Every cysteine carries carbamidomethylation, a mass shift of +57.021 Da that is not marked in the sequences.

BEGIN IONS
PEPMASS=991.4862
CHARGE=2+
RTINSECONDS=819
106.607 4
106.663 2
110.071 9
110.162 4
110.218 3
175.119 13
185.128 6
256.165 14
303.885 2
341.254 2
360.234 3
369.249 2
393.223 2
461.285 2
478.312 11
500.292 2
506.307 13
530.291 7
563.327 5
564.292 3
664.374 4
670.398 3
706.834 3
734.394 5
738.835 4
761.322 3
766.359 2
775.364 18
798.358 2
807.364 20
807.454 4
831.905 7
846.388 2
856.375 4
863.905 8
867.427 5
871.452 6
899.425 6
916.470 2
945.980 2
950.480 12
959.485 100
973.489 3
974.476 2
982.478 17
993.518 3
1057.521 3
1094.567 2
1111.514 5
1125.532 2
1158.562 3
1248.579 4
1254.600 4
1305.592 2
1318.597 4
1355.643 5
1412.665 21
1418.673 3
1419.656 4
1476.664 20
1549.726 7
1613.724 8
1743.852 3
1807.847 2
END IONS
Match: ALALHGTCTGEHGIGM[Oxidation]GKR (almost certain)
PTMs: oxidation on M16
Precursor error: -2.2 ppm
Explained intensity: 87%
Cleavages seen: 15 of 18
Species: Homo sapiens
Stretches of unproven order: A1-L2, G15-M16, G17-K18
Ion assignments:
- 175.12: y1
- 360.23: y3
- 564.29: y5
- 734.39: y7
- 871.45: y8
- 1057.52: y10
- 1158.56: y11
- 1318.60: y12
- 1419.66: y13
- 1476.66: y14
- 738.84: y14²⁺
- 1613.72: y15
- 807.36: y15²⁺
- 863.91: y16²⁺
- 899.43: y17²⁺
- 185.13: b2
- 256.17: b3
- 369.25: b4
- 506.31: b5
- 563.33: b6
- 664.37: b7
- 982.48: b10
- 1111.51: b11
- 1248.58: b12
- 1305.59: b13
- 1418.67: b14
- 1807.85: b18
- 500.29: y5-CH4SO
- 670.40: y7-CH4SO
- 807.45: y8-CH4SO
- 993.52: y10-CH4SO
- 1094.57: y11-CH4SO
- 1254.60: y12-CH4SO
- 1355.64: y13-CH4SO
- 1412.67: y14-CH4SO
- 706.83: y14-CH4SO²⁺
- 1549.73: y15-CH4SO
- 775.36: y15-CH4SO²⁺
- 798.36: y15-H2O²⁺
- 831.91: y16-CH4SO²⁺
- 867.43: y17-CH4SO²⁺
- 1743.85: b18-CH4SO
- 341.25: a4
- 478.31: a5
- 959.49: p-CH4SO²⁺
- 110.07: Imm-H

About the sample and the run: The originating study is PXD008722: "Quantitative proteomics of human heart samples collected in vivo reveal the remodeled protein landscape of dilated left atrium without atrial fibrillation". Species of origin: Homo sapiens. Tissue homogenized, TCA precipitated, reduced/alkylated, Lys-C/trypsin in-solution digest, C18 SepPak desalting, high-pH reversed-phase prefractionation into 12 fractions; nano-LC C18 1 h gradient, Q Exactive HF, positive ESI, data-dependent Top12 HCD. Conditions of this sample: material: right atrium biopsy; clinical group: mitral valve regurgitation; fraction: 11. Proteins were digested with trypsin. Fragmentation mode: HCD.